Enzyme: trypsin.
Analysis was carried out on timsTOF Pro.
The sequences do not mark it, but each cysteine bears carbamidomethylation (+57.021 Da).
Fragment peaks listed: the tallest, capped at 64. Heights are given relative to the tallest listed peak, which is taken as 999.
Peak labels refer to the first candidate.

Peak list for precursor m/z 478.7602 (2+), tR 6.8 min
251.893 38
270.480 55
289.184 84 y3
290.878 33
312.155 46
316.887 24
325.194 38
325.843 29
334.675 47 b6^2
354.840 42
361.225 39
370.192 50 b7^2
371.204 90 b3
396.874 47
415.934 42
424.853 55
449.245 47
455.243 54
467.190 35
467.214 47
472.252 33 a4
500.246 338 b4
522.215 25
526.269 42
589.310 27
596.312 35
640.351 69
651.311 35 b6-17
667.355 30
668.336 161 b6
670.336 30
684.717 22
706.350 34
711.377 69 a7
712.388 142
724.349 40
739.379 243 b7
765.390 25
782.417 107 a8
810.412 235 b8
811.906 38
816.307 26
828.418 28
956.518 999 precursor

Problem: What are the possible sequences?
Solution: RVDEPAAAK [0.98]

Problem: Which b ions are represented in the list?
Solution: b3, b4, b6, b7 and b8.

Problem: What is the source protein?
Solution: Phage-related protein (BruAb1_1862, Q57B10), residues 28 to 36.

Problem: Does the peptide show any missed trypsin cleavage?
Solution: 1 in total, after R1.